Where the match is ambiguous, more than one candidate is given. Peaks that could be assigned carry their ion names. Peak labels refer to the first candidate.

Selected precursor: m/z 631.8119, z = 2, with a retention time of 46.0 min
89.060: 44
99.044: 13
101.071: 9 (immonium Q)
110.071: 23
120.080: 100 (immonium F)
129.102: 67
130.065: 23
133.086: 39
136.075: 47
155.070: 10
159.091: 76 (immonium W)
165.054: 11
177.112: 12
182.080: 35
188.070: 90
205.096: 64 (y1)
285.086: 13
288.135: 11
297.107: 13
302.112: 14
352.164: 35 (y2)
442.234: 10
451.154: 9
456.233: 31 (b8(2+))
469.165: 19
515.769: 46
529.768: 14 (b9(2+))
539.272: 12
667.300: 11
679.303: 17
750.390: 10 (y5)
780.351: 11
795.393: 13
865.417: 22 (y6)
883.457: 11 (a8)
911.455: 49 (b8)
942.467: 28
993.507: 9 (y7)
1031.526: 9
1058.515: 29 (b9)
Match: [Gln->pyro-Glu]-QSAKDRLEFW (very strong, 99%)
Elemental formula: C58H83N15O17 | Backbone bonds with an ion: 5 of 9 | Protein's organism: Homo sapiens

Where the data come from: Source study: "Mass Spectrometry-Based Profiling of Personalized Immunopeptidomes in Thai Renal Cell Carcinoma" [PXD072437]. The sample derives from Homo sapiens. Recorded for this sample: material: kidney tumour tissue; clinical group: renal cell carcinoma; extract: HLA class I immunopeptides (W6/32 immunoprecipitation); fraction: 6. The peptides were not produced by a protease digestion step. MS/MS acquired on Q Exactive HF.